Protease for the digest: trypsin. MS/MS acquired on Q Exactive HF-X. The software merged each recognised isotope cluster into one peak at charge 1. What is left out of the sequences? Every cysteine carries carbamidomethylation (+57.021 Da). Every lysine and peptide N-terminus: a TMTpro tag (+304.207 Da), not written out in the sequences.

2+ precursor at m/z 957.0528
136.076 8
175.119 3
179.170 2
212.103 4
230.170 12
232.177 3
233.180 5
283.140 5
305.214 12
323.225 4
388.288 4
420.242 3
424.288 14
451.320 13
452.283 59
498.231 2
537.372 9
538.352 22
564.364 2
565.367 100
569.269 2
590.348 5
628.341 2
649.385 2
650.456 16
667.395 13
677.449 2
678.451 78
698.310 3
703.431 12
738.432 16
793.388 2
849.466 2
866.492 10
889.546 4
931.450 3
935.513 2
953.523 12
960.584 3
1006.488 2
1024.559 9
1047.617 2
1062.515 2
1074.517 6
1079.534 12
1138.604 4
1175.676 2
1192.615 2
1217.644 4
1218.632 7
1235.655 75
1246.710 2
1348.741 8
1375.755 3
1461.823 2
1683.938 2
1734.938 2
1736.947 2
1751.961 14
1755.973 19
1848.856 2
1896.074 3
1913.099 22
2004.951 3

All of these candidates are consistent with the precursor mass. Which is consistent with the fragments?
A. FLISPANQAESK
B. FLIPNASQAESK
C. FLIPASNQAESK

Best fit: B

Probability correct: 0.99
Ions assigned: 212.103: internal PN, 283.140: internal PNA, 305.214: intact tag, 424.288: a1, 451.320: y1, 452.283: b1, 498.231: internal PNASQ, 537.372: a2, 538.352: y2, 565.367: b2, 569.269: internal PNASQA, 649.385: y3-H2O, 650.456: a3, 667.395: y3, 678.451: b3, 738.432: y4, 849.466: y5-NH3, 866.492: y5, 889.546: b5, 935.513: y6-H2O, 953.523: y6, 960.584: b6, 1024.559: y7, 1047.617: b7, 1138.604: y8, 1175.676: b8, 1217.644: y9-H2O, 1218.632: y9-NH3, 1235.655: y9, 1246.710: b9, 1348.741: y10, 1375.755: b10, 1461.823: y11, 1913.099: precursor